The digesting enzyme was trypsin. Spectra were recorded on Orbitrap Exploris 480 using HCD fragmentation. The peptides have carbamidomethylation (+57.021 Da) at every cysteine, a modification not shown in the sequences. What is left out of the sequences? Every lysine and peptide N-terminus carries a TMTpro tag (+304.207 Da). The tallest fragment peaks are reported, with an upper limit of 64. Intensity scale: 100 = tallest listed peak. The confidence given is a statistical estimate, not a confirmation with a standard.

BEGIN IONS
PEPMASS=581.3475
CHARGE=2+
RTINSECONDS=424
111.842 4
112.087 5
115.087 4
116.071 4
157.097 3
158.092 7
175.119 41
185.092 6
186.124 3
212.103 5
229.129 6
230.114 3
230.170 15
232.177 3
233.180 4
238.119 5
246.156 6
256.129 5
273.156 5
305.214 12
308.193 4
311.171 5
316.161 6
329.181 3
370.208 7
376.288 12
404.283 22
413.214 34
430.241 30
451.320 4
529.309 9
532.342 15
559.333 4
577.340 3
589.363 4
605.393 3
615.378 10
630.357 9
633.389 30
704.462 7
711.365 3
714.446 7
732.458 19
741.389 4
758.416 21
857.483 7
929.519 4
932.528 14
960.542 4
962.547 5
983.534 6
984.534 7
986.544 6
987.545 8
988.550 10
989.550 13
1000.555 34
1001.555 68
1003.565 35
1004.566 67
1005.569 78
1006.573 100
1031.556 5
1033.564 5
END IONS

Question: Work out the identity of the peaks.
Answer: {"175.119": "y1", "246.156": "y2", "430.241": "y4", "529.309": "y5", "630.357": "y6", "758.416": "y7", "404.283": "b1", "532.342": "b2", "633.389": "b3", "732.458": "b4", "158.092": "y1-NH3", "229.129": "y2-NH3", "316.161": "y3-NH3", "413.214": "y4-NH3", "741.389": "y7-NH3", "615.378": "b3-H2O", "714.446": "b4-H2O", "376.288": "a1", "605.393": "a3", "704.462": "a4", "238.119": "internal PSA-H2O", "256.129": "internal PSA", "311.171": "internal QTV-H2O", "329.181": "internal QTV", "112.087": "immonium R-NH3", "305.214": "whole tag"}

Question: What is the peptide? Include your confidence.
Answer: VQTVPSAR
Probability: 99%

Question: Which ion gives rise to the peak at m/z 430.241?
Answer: m/z 430.241 is due to y4, that is, the last 4 residues (PSAR), charge 1+.

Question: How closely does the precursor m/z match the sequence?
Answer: That is an error of -2.9 ppm, since the calculated m/z is 581.3492.

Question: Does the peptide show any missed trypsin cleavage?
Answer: There are none.